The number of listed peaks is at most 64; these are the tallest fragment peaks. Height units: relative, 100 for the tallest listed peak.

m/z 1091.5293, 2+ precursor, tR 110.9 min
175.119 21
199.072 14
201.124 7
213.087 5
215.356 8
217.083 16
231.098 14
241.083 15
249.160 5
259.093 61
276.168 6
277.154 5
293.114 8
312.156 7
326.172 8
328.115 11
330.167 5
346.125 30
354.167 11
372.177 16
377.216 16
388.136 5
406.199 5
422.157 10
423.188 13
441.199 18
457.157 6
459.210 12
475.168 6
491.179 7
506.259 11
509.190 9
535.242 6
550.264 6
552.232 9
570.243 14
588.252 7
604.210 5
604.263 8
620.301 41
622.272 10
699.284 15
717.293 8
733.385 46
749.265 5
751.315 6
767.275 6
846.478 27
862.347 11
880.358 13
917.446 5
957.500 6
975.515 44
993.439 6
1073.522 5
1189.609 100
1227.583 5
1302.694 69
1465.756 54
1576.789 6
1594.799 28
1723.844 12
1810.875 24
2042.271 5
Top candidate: EEISEEYLVDEIINETTR (0.99)
Calculated mass: 2181.0325 Da
Error: +5.3 ppm
Intensity explained: 87%
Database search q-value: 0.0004
Order taken from the database: V9-D10
Fragment matches:
y1	175.119
y2	276.168
y3	377.216
y4	506.259
y5	620.301
y6	733.385
y7	846.478
y8	975.515
y10	1189.609
y11	1302.694
y12	1465.756
y13	1594.799
y14	1723.844
y15	1810.875
b2	259.093
b3	372.177
b4	459.210
b5	588.252
b6	717.293
b7	880.358
b8	993.439
y8-H2O	957.500
y9-NH3	1073.522
y13-H2O	1576.789
b2-H2O	241.083
b3-H2O	354.167
b4-H2O	441.199
b5-H2O	570.243
b6-H2O	699.284
b7-H2O	862.347
a2	231.098
internal SE-H2O	199.072
internal IS	201.124
internal SE	217.083
internal YL-CO	249.160
internal YL	277.154
internal EY	293.114
internal EIS-H2O	312.156
internal SEE-H2O	328.115
internal EIS	330.167
internal SEE	346.125
internal EYL	406.199
internal EEY	422.157
internal SEEY	509.190
internal EEYL	535.242

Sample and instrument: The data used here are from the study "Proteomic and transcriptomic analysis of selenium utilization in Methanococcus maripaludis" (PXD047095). The sample was prepared from Methanococcus maripaludis. Experimental condition: strain: JJ (DSM 2067); genome: CP026606; material: cells; medium: McSe medium. Enzyme: trypsin. Precursors were fragmented using HCD; instrument: Q Exactive.